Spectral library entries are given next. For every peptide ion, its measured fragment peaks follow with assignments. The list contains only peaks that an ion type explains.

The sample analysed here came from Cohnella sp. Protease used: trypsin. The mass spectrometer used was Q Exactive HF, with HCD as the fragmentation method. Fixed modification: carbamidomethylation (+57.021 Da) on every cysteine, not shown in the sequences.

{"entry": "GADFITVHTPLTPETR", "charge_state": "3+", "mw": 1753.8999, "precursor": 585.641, "peaks": [[101.072,69,"a(2)+"],[102.056,21,"immonium E"],[110.072,33,"immonium H"],[120.081,100,"immonium F"],[129.066,71,"b(2)+"],[175.120,24,"y(1)+"],[244.094,60,"b(3)+"],[251.635,15,"y(4)++"],[276.168,24,"y(2)+"],[338.183,18,"int(TVH)"],[439.231,15,"int(TVHT)"],[484.253,12,"y(4)-H2O+"],[502.262,40,"y(4)+"],[517.276,33,"y(9)-H2O++"],[526.282,19,"y(9)++"],[603.315,16,"y(5)+"],[617.331,18,"y(11)-H2O++"],[626.339,22,"y(11)++"],[673.873,17,"y(12)-H2O++"],[682.882,35,"y(12)++"],[756.418,19,"y(13)++"],[813.448,84,"y(7)+"],[813.925,16,"y(14)++"],[914.490,41,"y(8)+"],[1051.556,16,"y(9)+"]]}
Probability correct: 99%